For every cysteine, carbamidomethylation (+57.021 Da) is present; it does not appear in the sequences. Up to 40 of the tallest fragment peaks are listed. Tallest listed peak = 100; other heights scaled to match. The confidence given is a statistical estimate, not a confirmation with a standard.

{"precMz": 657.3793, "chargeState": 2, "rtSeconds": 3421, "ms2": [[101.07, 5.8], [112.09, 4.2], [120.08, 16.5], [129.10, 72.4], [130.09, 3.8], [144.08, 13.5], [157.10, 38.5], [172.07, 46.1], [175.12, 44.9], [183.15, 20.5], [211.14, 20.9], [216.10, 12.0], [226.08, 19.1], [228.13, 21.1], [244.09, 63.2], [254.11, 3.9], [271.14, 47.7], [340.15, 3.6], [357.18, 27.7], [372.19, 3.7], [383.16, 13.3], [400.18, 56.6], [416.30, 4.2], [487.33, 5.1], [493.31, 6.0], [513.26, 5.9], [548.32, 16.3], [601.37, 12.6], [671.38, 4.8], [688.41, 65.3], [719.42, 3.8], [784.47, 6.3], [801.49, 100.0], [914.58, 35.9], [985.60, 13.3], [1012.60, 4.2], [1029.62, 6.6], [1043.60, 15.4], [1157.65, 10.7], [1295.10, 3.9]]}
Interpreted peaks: 112.09 [R-17 immonium], 129.10 [a1], 157.10 [b1], 175.12 [y1], 216.10 [int(NE-28)], 226.08 [int(NE-18)], 244.09 [int(NE)], 254.11 [b2-17], 271.14 [b2], 357.18 [int(NEI)], 372.19 [a3], 383.16 [b3-17], 400.18 [b3], 416.30 [y3], 487.33 [y4], 513.26 [b4], 601.37 [y5], 671.38 [y6-17], 688.41 [y6], 784.47 [y7-17], 801.49 [y7], 914.58 [y8], 1157.65 [y10]
Suggested sequence: [Carbamyl]-INEILSNALKR
Match confidence: high, 99%
Formula: C56H100N18O18
Intensity explained: 75%
Bond coverage: 9 of 10
Species: Homo sapiens

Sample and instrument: The sample was obtained from Homo sapiens. The sample: material: lung tissue; clinical group: lung squamous cell carcinoma tumor; method: label-free LC-MS/MS, Q Exactive, basic reversed-phase fractionation; fraction: bRPLC fraction 07. Protease used: trypsin. Fragmentation was done with HCD.